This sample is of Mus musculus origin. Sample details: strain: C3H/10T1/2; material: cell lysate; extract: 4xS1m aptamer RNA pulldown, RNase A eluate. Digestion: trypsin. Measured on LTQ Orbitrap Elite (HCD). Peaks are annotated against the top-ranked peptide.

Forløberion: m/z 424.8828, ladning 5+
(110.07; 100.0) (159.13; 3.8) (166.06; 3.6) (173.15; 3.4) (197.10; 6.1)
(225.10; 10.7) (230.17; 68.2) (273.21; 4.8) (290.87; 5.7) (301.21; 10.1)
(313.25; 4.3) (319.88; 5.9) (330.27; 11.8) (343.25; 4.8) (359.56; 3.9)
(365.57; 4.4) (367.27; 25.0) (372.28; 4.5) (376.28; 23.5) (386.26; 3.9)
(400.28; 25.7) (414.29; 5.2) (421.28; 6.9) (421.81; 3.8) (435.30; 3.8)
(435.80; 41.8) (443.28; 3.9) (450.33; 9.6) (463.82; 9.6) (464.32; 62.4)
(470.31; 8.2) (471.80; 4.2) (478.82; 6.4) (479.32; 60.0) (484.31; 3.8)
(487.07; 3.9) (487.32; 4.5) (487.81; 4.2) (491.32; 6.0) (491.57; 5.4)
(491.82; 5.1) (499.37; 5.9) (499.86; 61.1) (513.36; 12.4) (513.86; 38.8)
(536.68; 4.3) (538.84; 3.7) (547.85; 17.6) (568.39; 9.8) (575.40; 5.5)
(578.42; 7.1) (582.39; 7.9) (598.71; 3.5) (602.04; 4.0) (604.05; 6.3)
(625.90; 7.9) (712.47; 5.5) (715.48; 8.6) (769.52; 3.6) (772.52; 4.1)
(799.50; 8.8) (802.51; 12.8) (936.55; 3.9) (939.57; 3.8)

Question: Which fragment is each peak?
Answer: 376.28 -> y1 +K[+229.1629] | 367.27 -> y2 2+ +K[+229.1629] | 435.80 -> y3 2+ +H | 290.87 -> y3 3+ | 479.32 -> y4 2+ +S | 319.88 -> y4 3+ | 547.85 -> y5 2+ +H | 365.57 -> y5 3+ | 536.68 -> y8 3+ +K[+229.1629]GV | 301.21 -> b1 +[+229.1629]-A | 400.28 -> b2 +V | 513.36 -> b3 +L | 464.32 -> b5 2+ +K[+229.1629]G | 513.86 -> b6 2+ +V | 582.39 -> b7 2+ +H | 625.90 -> b8 2+ +S | 470.31 -> y4-H2O 2+ | 538.84 -> y5-H2O 2+ | 273.21 -> a1 | 372.28 -> a2 | 421.28 -> precursor-H2O 5+ | 197.10 -> int HS-CO | 225.10 -> int HS | 110.07 -> imm H | 230.17 -> cleaved tag

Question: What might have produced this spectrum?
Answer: [+229.1629]-AVLK[+229.1629]GVHSHK[+229.1629]K[+229.1629]
Confidence: almost certain, 99%

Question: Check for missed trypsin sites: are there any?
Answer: 2 in total, after K4 and K10.

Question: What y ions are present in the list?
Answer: y1, y2, y3, y4, y5 and y8.

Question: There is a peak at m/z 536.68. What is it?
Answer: The peak at m/z 536.68 comes from y8 3+, that is, the last 8 residues (KGVHSHKK), charge 3+.